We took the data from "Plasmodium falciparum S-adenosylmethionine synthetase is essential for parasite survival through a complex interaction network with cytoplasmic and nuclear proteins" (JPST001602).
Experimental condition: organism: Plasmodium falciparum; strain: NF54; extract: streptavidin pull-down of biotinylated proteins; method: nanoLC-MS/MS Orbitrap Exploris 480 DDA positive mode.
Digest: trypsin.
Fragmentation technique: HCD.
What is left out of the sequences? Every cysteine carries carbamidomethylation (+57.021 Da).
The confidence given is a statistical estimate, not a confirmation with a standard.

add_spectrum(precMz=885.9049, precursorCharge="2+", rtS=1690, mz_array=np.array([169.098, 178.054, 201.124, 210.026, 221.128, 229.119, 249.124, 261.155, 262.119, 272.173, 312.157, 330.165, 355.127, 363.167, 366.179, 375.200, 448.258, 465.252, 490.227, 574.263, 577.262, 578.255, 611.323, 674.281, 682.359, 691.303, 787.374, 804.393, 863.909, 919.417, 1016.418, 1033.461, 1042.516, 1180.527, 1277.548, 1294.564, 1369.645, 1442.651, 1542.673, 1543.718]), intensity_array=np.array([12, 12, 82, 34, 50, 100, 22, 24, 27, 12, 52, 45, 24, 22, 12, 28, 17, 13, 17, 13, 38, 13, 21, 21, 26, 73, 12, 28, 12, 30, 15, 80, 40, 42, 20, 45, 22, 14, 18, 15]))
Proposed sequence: VETFNFNDINSDNNK, 99%
Formula: C75H111N21O29 | Calculated mass: 1769.7857 Da | Precursor mass error: +5.4 ppm | Intensity explained: 74% | Cleavages seen: 12 of 14 | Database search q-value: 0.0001 | Neutral mass: 1769.795 Da
Assignments:
a2	201.12
int(TF-CO)	221.13
b2	229.12
int(TF)	249.12
y2	261.16
int(FN)	262.12
b3-H2O	312.16
b3	330.17
int(TFN)	363.17
y3	375.20
y4	490.23
y5	577.26
y6-NH3	674.28
y6	691.30
y7-NH3	787.37
y7	804.39
y8	919.42
y9-NH3	1016.42
y9	1033.46
y10	1180.53
y11-NH3	1277.55
y11	1294.56
y13	1542.67